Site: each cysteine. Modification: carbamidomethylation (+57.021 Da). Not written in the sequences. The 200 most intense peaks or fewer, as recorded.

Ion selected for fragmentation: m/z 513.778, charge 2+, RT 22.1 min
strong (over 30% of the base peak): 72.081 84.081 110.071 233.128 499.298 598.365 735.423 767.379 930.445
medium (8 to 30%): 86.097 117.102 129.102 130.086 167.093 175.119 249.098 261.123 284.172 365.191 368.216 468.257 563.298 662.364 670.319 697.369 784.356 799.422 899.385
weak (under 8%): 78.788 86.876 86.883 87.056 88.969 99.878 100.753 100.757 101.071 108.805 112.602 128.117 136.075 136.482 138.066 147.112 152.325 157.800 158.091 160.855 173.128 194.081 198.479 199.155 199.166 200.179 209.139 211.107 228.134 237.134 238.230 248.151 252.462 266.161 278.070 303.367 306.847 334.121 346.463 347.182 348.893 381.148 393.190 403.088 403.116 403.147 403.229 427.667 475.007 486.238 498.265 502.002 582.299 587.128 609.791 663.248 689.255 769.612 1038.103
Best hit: VQHVQLM(ox)R, almost certain, 98%
Mods: oxidation on M7
Intensity explained: 45%
Cleavages seen: 4 of 7
Taxon: Schistosoma mansoni
Neutral mass: 1025.541 Da
Residues the ladder does not order: V1-Q2, Q5-M7
Peaks accounted for:
- 72.081: imm(V)
- 86.097: imm(L/I)
- 101.071: imm(Q)
- 110.071: imm(H)
- 158.091: y1-NH3
- 175.119: y1
- 211.107: b2-NH3
- 228.134: b2
- 347.182: b3-H2O
- 365.191: b3
- 499.298: y4-CH4SO
- 563.298: y4
- 598.365: y5-CH4SO
- 662.364: y5
- 735.423: y6-CH4SO
- 799.422: y6

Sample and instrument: The sample was obtained from Schistosoma mansoni. Recorded for this sample: material: esophageal fragment of adult worm; time: adult, 45 days after mouse infection. Protein digestion was performed with trypsin. Instrument = Q Exactive HF.